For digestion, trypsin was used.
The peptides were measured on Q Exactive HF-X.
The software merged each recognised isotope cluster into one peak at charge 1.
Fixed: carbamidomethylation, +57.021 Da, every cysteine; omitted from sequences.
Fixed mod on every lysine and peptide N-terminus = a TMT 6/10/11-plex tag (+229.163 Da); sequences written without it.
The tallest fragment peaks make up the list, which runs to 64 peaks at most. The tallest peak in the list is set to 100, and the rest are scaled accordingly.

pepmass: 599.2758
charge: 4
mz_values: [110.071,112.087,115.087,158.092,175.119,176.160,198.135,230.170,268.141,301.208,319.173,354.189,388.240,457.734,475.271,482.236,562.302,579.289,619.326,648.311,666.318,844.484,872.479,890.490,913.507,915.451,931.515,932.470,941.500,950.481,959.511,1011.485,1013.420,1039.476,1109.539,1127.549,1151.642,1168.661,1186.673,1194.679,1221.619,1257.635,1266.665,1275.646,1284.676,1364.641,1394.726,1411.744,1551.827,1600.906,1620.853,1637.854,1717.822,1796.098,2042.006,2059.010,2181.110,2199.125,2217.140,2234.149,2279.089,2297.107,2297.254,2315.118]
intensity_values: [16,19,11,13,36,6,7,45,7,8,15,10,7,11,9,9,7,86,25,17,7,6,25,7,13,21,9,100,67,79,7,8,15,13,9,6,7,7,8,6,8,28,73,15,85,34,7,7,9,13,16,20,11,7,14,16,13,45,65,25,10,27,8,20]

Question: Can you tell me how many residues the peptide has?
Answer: Residue count: 19.

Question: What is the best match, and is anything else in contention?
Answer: ASSSGPRS[+79.9663]PLDQRS[+79.9663]PYGSR
Conf.: very high, 99%

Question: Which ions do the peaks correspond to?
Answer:
112.087: Imm-R-NH3
158.092: y1-NH3
175.119: y1
230.170: intact tag
301.208: b1
319.173: y3
388.240: b2
475.271: b3
482.236: y4
562.302: b4
579.289: y5
619.326: b5
648.311: y6-H3PO4
844.484: a7
872.479: b7
932.470: y8-H3PO4
941.500: b8-H3PO4
1011.485: a8
1013.420: y8-NH3
1039.476: b8
1151.642: b10-H3PO4
1257.635: y11-H3PO4
1266.665: b11-H3PO4
1364.641: b11
1394.726: b12-H3PO4
1717.822: b14-H3PO4

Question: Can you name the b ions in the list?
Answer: b1, b2, b3, b4, b5, b7, b8 and b11.